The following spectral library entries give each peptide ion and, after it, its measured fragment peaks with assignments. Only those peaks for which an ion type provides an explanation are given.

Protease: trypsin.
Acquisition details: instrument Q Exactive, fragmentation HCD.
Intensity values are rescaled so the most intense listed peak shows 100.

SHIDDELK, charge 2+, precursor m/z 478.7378
110.0714 69 imm H
129.1021 76 y1-18
130.0863 46 y1-17
147.1124 57 y1
197.1037 25 a2
207.0871 9 b2-18
225.0976 100 b2
260.1955 31 y2
338.1807 18 b3
360.1035 13 internal DDE
371.2291 10 y3-18
435.2202 13 y7^2
473.1867 17 internal IDDE
504.2658 11 y4
568.2375 15 b5
619.2925 17 y5
697.2745 16 b6
732.3736 30 y6
Estimated confidence: almost certain